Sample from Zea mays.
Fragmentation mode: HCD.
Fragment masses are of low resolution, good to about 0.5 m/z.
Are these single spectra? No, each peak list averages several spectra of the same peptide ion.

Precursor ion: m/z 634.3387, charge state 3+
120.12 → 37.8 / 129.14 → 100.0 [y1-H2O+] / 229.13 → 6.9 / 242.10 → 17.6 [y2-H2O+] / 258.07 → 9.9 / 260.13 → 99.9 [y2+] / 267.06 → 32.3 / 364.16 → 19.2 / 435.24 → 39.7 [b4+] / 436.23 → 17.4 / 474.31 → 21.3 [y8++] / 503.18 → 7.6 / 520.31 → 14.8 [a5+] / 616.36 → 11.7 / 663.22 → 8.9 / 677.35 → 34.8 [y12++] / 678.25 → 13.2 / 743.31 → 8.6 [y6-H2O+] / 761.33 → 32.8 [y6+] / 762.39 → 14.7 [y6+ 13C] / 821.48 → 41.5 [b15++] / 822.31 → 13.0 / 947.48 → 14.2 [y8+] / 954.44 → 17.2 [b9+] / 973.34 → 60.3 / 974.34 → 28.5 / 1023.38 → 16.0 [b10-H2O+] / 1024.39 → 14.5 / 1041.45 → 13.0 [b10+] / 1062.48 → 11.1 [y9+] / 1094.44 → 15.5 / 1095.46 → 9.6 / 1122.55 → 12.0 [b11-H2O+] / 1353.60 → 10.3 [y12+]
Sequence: ALLHLAGYDSVKEEDLK
Confidence in the match: fairly high, 90%
Modifications: none
Calculated mass: 1899.9942 Da
Explained intensity: 63%
Cleavages seen: 7 of 16
Protein match: Transketolase, chloroplastic (Q7SIC9)
Position in protein: 85-101
Residues the ladder does not order: A1-H4, A6-Y8, K12-D15, L16-K17